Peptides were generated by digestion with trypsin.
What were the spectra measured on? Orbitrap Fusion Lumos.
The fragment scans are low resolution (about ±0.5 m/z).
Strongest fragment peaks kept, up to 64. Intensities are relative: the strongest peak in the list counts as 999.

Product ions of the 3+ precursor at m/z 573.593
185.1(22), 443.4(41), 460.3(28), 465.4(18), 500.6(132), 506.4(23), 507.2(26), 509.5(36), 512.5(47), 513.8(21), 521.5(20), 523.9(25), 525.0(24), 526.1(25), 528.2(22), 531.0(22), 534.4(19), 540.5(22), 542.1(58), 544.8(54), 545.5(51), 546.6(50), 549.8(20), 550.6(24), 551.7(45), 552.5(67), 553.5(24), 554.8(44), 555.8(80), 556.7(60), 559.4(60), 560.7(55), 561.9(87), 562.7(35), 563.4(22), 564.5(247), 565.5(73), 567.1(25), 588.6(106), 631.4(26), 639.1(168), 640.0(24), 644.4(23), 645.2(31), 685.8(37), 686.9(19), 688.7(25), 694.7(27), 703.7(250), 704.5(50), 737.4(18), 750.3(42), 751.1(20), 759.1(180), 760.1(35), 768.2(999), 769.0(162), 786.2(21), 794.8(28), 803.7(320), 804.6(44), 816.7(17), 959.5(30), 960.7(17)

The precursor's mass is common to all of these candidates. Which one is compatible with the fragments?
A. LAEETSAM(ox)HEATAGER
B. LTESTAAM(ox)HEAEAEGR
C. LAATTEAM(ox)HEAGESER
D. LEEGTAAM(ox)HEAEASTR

Answer A: LAEETSAM(ox)HEATAGER.

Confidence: 0.99
Annotation: {"y10++": 544.8, "y11++": 588.6, "y12++": 639.1, "y13++": 703.7, "y14++": 768.2, "y15++": 803.7, "b2": 185.1, "b4": 443.4, "b6": 631.4, "b12++": 644.4, "y14-H2O++": 759.1, "y9-H2O++ or y9-NH3++": 500.6}